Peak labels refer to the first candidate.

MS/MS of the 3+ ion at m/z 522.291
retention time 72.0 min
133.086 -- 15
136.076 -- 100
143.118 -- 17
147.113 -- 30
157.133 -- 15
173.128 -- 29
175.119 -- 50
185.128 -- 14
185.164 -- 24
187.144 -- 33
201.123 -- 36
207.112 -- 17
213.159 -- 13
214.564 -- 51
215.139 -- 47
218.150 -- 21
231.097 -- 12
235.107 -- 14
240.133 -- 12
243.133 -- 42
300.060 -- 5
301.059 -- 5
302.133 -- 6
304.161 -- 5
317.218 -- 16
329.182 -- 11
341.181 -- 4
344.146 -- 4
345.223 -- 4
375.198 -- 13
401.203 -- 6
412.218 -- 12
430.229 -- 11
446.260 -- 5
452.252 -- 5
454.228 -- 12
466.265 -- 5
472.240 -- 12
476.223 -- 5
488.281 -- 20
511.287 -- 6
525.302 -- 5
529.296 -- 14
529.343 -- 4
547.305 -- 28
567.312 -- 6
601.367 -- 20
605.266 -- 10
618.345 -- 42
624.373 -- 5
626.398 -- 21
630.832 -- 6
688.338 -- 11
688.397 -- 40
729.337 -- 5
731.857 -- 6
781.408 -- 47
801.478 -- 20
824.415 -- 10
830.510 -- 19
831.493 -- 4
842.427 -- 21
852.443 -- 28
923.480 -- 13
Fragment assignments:
| m/z | ion |
|---|---|
| 147.113 | y1 |
| 218.150 | y2 |
| 317.218 | y3 |
| 446.260 | y4 |
| 547.305 | y5 |
| 618.345 | y6 |
| 781.408 | y7 |
| 852.443 | y8 |
| 923.480 | y9 |
| 201.123 | b2 |
| 529.296 | b6 |
| 240.133 | b3-H2O |
| 511.287 | b6-H2O |
| 624.373 | b7-H2O |
| 173.128 | a2 |
| 302.133 | int. ATE |
| 329.182 | int. GSLA |
| 401.203 | int. ATEV |
| 136.076 | immonium Y |
Peptide: VTGSLALAAYATEVAK
Assignment confidence: 99%
Intensity explained: 40%
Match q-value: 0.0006
Order not shown by the fragments: V1-T2, G3-A6

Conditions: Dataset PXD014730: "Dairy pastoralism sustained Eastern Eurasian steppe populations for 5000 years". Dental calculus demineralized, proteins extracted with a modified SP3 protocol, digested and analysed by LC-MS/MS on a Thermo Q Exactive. Experimental condition: organism: Homo sapiens (ancient); material: dental calculus; extract: demineralized, SP3 protein extraction. The proteins had been digested by trypsin. Instrument of acquisition: Q Exactive.